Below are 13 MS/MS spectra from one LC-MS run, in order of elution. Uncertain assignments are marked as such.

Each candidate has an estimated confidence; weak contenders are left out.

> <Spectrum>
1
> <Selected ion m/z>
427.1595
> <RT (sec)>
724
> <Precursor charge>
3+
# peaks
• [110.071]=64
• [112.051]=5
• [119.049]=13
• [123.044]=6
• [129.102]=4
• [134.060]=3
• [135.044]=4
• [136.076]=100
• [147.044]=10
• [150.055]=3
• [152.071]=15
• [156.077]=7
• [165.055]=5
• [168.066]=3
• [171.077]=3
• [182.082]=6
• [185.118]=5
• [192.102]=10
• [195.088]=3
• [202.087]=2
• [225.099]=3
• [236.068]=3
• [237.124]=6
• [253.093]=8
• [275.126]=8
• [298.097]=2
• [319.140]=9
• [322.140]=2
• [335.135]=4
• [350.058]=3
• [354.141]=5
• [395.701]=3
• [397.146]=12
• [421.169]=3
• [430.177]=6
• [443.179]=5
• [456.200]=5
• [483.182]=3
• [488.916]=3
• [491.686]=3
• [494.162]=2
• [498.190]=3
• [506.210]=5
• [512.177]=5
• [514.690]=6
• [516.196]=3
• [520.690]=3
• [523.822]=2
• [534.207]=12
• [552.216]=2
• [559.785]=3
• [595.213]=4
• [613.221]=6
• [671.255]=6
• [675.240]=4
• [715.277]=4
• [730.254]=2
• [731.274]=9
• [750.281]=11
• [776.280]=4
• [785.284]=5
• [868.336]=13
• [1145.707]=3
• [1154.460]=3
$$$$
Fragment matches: none made
Interpretation: no reliable match

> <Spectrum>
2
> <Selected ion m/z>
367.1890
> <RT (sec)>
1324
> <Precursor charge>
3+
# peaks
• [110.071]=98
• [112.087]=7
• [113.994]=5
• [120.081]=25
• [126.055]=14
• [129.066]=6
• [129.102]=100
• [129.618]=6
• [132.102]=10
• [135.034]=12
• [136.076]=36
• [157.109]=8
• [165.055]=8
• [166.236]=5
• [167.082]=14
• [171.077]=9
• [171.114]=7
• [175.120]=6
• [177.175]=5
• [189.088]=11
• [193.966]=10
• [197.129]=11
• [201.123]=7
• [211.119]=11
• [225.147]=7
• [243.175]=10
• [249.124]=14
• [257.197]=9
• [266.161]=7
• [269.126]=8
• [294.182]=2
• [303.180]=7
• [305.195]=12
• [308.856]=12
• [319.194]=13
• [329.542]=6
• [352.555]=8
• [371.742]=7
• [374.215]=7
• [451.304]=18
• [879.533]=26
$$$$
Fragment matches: none made
Interpretation: unidentified

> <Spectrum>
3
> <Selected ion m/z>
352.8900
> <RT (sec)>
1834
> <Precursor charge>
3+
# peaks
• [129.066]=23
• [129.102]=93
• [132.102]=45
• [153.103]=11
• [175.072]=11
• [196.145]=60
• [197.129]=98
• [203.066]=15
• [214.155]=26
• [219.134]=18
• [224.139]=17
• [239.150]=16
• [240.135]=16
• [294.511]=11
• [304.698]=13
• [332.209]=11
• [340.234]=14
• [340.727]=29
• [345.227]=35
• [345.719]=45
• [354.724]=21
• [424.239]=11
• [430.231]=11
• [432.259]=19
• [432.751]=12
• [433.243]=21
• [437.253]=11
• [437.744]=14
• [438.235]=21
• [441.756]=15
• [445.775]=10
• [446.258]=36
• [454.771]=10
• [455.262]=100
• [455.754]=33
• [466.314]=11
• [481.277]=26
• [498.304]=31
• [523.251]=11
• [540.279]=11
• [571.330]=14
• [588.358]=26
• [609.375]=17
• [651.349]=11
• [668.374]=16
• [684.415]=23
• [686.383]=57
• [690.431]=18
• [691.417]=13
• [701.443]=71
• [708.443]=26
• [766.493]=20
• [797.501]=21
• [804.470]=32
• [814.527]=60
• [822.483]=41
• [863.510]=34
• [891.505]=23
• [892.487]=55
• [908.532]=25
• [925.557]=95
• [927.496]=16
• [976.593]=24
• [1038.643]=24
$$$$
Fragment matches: y1 at 132.102 | y2 at 219.134 | y6 at 701.443 | y7 at 814.527 | b8 at 925.557 | y6-NH3 at 684.415 | y7-NH3 at 797.501 | b8-NH3 at 908.532 | b8-NH3++ at 454.771
Interpretation: EIIRGLRSL, 0.25; another sequence or form, 0.75

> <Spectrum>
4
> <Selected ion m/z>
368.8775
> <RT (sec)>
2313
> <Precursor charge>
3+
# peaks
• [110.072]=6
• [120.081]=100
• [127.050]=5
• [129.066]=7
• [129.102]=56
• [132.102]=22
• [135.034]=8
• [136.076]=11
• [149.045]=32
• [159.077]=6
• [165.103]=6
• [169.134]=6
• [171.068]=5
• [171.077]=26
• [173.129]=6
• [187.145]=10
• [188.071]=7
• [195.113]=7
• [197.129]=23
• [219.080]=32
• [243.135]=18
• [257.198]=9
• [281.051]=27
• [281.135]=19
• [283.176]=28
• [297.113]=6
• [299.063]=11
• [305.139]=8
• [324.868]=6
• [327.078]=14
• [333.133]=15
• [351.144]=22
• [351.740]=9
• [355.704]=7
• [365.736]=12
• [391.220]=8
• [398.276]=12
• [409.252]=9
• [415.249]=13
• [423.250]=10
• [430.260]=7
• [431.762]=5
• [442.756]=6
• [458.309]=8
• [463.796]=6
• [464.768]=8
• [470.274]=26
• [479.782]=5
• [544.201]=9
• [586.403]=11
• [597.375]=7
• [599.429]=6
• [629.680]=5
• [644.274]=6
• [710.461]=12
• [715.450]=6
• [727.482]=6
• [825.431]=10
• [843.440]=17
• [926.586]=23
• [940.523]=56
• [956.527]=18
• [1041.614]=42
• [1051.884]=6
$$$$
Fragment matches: y1 at 132.102 | y4 at 458.309 | y5 at 586.403 | y6 at 715.450 | y7++ at 415.249 | y8-NH3 at 940.523 | y8-H2O++ at 470.274 | Imm-F at 120.081
Interpretation: FQNEKRVAL, 0.95

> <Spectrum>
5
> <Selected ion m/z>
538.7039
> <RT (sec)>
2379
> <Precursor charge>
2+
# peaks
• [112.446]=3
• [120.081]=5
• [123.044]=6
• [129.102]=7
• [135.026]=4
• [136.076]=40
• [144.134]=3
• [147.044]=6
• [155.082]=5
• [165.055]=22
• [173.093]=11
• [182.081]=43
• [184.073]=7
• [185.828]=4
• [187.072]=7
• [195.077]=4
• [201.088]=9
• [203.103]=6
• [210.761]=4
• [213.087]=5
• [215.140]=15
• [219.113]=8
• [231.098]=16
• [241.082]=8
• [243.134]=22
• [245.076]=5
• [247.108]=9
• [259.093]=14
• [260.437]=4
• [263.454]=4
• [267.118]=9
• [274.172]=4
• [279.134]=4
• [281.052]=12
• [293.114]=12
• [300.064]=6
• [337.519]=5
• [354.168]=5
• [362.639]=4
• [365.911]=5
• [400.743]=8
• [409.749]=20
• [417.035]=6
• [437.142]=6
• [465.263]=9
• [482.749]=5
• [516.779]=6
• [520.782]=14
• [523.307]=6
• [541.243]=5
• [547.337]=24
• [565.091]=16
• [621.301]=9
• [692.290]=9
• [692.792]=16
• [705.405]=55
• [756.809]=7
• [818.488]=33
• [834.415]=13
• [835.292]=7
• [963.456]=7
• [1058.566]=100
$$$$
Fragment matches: none made
Interpretation: no confident match

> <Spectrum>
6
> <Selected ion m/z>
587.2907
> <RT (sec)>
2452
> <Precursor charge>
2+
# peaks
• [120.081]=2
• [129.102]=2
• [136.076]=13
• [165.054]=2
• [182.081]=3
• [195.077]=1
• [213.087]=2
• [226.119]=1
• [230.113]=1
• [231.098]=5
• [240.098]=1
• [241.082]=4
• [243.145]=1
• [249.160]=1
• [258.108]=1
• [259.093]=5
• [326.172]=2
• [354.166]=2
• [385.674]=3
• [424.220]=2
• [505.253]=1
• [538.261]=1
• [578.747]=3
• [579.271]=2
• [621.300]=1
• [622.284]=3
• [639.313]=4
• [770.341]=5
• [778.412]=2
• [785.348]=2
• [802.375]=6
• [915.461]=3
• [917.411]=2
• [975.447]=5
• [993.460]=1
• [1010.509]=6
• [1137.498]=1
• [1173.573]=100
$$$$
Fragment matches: none made
Interpretation: unknown
Some peaks fit a peptide that may have been co-isolated: EEIYTNKNY, charge 2, m/z 587.28; its peaks: y1 at 182.081 | b2 at 259.093 | y3 at 424.220 | y4 at 538.261 | y5 at 639.313 | y6 at 802.375 | y7 at 915.461

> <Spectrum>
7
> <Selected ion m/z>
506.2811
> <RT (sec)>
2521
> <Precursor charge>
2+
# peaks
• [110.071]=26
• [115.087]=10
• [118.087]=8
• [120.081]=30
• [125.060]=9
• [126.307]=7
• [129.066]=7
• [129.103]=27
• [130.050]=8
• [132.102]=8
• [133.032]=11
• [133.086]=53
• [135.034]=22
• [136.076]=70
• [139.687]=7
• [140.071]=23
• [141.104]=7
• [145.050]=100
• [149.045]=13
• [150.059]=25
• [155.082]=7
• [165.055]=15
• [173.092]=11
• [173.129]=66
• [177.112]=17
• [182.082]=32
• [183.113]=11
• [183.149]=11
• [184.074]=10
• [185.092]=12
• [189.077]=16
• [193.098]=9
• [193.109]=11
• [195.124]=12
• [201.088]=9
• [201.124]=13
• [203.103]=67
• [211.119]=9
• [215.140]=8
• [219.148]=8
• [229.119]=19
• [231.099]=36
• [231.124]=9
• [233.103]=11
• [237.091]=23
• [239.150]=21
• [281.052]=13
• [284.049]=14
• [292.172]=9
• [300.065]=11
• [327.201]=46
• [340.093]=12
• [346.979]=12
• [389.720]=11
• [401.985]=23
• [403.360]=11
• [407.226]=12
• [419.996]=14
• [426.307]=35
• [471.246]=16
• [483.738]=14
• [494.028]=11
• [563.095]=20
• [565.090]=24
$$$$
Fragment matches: none made
Interpretation: not identified

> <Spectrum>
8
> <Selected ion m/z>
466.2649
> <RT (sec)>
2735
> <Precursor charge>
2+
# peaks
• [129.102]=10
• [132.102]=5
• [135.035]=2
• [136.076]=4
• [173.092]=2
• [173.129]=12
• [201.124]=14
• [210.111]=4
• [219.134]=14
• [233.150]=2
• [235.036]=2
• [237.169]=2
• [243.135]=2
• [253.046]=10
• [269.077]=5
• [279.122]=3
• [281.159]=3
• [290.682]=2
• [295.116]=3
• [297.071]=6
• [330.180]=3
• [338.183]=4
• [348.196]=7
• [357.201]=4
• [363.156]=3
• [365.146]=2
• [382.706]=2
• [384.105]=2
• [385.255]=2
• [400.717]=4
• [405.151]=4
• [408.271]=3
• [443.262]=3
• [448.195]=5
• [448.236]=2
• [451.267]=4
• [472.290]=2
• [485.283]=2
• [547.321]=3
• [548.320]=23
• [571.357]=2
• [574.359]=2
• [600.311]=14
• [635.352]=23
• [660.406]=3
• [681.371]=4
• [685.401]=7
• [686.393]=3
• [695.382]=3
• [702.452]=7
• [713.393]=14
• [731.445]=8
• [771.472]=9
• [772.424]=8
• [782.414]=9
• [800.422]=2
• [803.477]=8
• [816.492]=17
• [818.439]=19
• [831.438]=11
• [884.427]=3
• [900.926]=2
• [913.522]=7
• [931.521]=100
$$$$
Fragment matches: none made
Interpretation: not identified

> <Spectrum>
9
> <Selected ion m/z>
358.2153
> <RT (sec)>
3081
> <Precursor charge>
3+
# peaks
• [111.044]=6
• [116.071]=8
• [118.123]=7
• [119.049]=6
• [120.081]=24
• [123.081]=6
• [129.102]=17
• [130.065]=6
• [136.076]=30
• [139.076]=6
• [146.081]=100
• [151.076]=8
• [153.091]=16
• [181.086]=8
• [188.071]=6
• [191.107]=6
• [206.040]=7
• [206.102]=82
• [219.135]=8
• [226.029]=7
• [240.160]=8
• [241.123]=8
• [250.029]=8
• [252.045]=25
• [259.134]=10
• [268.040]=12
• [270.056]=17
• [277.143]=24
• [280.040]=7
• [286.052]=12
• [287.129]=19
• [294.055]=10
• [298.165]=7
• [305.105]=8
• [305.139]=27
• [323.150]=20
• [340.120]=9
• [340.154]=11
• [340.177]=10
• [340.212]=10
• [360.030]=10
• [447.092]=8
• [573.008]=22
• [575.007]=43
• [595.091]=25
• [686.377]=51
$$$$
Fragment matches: none made
Interpretation: none found

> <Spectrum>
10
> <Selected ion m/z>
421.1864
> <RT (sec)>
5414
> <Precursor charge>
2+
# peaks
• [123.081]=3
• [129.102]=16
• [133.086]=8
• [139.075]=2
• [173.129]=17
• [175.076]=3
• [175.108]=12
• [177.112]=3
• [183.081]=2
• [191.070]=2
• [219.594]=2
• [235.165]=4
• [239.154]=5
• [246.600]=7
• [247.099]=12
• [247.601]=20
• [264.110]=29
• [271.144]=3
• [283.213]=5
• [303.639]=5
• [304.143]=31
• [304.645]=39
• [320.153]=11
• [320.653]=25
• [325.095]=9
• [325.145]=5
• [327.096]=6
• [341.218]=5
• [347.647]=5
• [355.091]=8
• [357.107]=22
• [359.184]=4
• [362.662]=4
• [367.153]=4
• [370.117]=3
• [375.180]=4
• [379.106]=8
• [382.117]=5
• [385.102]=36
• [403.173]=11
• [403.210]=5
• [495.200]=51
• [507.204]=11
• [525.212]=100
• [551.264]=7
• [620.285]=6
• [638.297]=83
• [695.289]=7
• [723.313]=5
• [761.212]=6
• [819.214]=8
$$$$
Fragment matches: none made
Interpretation: unassigned

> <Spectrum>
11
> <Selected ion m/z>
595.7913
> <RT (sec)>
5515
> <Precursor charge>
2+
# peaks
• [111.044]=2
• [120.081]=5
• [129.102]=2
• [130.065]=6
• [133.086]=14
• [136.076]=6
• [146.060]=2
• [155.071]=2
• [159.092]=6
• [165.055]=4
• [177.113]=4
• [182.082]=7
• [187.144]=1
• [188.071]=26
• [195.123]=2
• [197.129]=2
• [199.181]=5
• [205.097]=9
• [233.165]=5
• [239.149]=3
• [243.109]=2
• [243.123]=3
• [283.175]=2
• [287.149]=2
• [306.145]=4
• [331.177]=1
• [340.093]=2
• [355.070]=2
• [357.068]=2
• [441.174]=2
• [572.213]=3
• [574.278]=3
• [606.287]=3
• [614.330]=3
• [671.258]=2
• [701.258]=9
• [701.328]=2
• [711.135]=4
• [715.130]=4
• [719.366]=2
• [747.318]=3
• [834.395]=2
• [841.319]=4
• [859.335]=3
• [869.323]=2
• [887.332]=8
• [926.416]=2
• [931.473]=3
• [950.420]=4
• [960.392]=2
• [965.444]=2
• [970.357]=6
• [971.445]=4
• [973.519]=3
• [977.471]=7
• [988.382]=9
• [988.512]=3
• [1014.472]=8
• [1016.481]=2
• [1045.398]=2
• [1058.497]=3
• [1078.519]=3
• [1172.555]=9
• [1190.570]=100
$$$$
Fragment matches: none made
Interpretation: none found
Some peaks fit a peptide that may have been co-isolated: SESHMEWTW, charge 2, m/z 596.74; its peaks: y1 at 205.097 | y2 at 306.145 | b4 at 441.174 | b5 at 572.213 | b6 at 701.258 | b7 at 887.332 | b8 at 988.382

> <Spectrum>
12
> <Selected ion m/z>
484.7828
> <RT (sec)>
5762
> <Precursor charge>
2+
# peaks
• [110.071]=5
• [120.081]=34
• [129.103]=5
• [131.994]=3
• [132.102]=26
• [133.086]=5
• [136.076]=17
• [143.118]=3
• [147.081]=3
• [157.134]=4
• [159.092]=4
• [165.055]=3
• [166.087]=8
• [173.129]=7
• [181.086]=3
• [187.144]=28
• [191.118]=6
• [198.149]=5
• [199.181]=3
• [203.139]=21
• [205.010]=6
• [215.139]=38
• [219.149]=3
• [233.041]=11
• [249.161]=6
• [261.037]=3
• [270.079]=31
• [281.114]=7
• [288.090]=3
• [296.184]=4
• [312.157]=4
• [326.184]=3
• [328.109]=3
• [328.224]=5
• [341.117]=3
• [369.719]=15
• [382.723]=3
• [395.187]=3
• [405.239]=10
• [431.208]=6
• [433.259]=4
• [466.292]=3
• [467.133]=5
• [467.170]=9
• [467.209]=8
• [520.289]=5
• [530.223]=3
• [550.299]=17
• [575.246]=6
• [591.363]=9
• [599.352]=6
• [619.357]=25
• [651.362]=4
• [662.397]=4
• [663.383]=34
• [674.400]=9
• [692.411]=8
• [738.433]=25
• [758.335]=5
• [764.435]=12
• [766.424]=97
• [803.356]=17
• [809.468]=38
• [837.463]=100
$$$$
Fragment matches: y1 at 132.102 | y2 at 203.139 | y6 at 692.411 | b3 at 433.259 | b4 at 520.289 | b5 at 619.357 | b6 at 766.424 | b7 at 837.463 | y6-H2O at 674.400 | a2 at 249.161 | a5 at 591.363 | a6 at 738.433 | a7 at 809.468 | Imm-F at 120.081 | Imm-Y at 136.076
Interpretation: YLRSVFAL, 0.95

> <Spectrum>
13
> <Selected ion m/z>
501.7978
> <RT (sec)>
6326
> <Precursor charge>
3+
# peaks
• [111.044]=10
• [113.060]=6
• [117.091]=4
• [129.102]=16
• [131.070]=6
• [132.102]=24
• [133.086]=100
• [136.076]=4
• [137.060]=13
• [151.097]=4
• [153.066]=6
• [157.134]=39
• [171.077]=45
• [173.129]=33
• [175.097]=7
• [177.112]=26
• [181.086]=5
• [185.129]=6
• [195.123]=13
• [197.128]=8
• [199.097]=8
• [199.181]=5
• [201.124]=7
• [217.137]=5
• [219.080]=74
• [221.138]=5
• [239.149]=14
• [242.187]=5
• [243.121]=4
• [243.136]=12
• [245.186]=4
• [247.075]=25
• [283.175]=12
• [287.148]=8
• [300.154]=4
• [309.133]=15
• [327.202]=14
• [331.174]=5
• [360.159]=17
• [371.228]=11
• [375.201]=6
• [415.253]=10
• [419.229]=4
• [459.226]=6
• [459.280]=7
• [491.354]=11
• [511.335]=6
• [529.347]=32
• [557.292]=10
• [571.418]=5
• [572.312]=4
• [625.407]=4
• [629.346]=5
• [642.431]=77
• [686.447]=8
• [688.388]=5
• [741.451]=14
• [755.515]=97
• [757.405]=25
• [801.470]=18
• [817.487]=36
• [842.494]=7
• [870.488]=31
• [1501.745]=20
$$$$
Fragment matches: none made
Interpretation: none found
Some peaks fit a peptide that may have been co-isolated: DMLIRQLL, charge 2, m/z 501.30; its peaks: y1 at 132.102 | y2 at 245.186 | b2 at 247.075 | b3 at 360.159 | y4 at 529.347 | b5 at 629.346 | y5 at 642.431 | y6 at 755.515 | b6 at 757.405 | b7 at 870.488

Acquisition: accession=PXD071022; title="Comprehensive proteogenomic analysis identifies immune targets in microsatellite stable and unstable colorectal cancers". Derived from Homo sapiens. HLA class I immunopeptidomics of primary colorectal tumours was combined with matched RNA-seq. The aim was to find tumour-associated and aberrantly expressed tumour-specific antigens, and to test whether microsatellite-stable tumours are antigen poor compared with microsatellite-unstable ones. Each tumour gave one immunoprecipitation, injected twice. Experimental condition: material: primary tumor tissue (colon); clinical group: colorectal signet ring cell carcinoma; extract: HLA class I peptides (W6/32 immunoprecipitation). Peptides analyzed as is, no protease digest. The instrument used was Orbitrap Ascend.